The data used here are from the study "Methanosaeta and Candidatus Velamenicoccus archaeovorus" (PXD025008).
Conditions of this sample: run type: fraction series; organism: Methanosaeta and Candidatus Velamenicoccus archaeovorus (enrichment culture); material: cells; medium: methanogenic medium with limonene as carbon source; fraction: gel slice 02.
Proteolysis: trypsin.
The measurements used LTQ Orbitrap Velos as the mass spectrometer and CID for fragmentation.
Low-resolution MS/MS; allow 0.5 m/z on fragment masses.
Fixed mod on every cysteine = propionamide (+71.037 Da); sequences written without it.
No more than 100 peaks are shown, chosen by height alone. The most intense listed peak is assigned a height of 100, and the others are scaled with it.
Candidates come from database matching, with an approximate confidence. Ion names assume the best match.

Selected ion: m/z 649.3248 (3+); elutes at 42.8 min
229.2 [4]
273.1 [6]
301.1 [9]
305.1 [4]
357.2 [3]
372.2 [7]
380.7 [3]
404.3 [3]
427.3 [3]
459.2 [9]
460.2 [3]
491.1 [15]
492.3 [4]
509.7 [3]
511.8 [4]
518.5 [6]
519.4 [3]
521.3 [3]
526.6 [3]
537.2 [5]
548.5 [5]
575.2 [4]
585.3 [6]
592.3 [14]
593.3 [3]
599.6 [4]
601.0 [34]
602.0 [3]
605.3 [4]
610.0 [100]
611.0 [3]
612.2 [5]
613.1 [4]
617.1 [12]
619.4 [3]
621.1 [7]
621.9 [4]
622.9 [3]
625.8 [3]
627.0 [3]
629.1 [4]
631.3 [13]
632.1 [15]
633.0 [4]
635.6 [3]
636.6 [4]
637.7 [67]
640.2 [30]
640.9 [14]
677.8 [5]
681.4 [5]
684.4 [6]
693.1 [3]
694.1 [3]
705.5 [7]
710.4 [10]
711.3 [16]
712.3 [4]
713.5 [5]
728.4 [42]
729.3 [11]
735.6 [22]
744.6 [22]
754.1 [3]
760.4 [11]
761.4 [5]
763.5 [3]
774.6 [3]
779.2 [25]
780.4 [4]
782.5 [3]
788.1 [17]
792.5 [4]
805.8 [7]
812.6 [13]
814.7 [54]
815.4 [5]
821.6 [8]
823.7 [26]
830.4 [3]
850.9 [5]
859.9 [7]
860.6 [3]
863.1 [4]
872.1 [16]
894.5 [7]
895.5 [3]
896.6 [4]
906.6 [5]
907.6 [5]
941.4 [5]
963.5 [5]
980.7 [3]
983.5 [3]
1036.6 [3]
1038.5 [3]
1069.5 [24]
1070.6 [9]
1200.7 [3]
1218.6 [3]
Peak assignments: 305.1 y3 +TGK, 404.3 y4 +V, 491.1 y5 +S, 592.3 y6 +T, 705.5 y7 +I, 792.5 y8 +S, 906.6 y9 +N, 963.5 y10 +G, 1218.6 y13 +PGT, 610.0 y13 2+, 744.6 y16 2+ +PTA, 788.1 y17 2+ +S, 823.7 y18 2+ +A, 301.1 b2 +NW, 372.2 b3 +A, 459.2 b4 +S, 983.5 b10, 872.1 b18 2+, 601.0 y13-H2O 2+, 735.6 y16-H2O 2+, 779.2 y17-H2O 2+, 814.7 y18-H2O 2+, 640.2 b6-NH3, 710.4 b7-H2O, 711.3 b7-NH3, 812.6 b17-H2O 2+, 728.4 b7 or b15 2+, 460.2 b4 13C, 593.3 y6 13C, 712.3 b7-NH3 13C
Top candidate: NWASPTAPGTGNSITSVTGK (confidence 0.99)
Mods: none; Monoisotopic mass: 1944.9541 Da; Matched intensity: 55%; Bonds covered: 13 of 19; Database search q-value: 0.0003; Observed mass: 1944.953 Da; Residues the ladder does not order: N1-W2, P5-A7, P8-T10, G19-K20